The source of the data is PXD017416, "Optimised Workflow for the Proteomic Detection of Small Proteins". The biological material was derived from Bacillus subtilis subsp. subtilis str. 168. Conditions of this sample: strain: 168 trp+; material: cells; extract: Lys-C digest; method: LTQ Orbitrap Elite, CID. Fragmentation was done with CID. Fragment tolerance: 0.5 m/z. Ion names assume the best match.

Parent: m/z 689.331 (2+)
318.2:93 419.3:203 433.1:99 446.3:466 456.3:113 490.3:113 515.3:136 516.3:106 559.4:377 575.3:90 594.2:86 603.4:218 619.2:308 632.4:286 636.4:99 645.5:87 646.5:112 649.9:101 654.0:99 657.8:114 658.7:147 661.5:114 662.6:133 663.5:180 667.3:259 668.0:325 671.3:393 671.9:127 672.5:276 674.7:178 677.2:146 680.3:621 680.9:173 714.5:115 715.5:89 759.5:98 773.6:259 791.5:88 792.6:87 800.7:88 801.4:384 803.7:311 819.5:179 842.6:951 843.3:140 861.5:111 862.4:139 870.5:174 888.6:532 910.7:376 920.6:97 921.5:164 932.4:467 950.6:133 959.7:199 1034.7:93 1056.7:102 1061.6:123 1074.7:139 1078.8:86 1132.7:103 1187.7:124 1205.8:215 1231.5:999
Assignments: b(3) = 419.3; y(4) = 446.3; b(4) = 490.3; y(5) = 559.4; y(11)^2+ = 603.4; y(6) = 672.5; precursor-H2O^2+ = 680.3; y(7) = 773.6; b(7)-H2O = 801.4; b(7) = 819.5; y(8) = 888.6; b(8) = 932.4; y(9) = 959.7; y(10)-H2O = 1056.7; b(9) = 1061.6; y(10) = 1074.7; b(10) = 1132.7; y(11)-H2O = 1187.7; y(11) = 1205.8; b(11) = 1231.5
Peptide call: [Carbamyl]-EMDADTLIEAVK
Assignment confidence: probable
Molecular formula: C57H96N14O23S
Share of listed intensity explained: 45%
Bond coverage: 11 of 11
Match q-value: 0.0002
From protein: Transcriptional regulatory protein DegU (degU, P13800)
Position in protein: 107-118
Protein's organism: Bacillus subtilis
Measured neutral mass: 1376.647 Da
Order not shown by the fragments: none